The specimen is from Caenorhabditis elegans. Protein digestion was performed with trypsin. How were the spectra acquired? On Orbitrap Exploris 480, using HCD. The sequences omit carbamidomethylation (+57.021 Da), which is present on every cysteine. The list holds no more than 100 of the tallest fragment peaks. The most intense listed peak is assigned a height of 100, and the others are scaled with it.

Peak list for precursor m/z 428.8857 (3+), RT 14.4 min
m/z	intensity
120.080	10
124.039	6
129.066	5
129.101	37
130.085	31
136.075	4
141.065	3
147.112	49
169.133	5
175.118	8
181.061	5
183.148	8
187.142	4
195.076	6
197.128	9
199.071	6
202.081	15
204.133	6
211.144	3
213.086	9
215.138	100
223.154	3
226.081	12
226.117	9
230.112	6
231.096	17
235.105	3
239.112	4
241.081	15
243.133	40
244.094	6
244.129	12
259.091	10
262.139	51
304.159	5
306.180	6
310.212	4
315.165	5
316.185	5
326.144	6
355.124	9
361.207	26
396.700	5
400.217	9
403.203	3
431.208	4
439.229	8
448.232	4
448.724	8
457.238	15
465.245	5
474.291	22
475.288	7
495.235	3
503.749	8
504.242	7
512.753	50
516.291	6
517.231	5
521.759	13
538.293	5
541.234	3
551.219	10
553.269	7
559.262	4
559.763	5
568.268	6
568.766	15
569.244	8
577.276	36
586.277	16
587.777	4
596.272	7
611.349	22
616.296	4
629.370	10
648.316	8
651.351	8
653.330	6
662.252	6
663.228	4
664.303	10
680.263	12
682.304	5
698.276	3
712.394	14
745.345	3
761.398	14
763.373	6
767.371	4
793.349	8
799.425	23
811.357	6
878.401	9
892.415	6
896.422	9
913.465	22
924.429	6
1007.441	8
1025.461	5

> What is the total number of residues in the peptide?
It has 11 residues.

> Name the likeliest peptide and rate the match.
1. LEENSTHIVDK	firm, 99%

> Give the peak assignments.
y1 +K 147.112
y2 +D 262.139
y3 +V 361.207
y4 +I 474.291
y5 +H 611.349
y5^2+ 306.180
y6 +T 712.394
y7 +S 799.425
y7^2+ 400.217
y8 +N 913.465
y8^2+ 457.238
y9^2+ +E 521.759
y10^2+ +E 586.277
b2 +LE 243.133
b7 811.357
b8 +I 924.429
y1-H2O 129.101
y1-NH3 130.085
y2-H2O 244.129
y8-H2O^2+ 448.232
y8-NH3^2+ 448.724
y9-H2O^2+ 512.753
y10-H2O^2+ 577.276
b7-H2O 793.349
b9-NH3^2+ 503.749
a2 215.138
int. NS 202.081
int. EN-H2O 226.081
int. EE-CO 231.096
int. TH 239.112
int. EE-H2O 241.081
int. EN 244.094
int. EE 259.091
int. STH 326.144
int. STHI 439.229
int. HIVD 465.245

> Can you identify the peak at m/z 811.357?
The signal at m/z 811.357 is annotated b7: the first 7 residues (LEENSTH), charge 1+.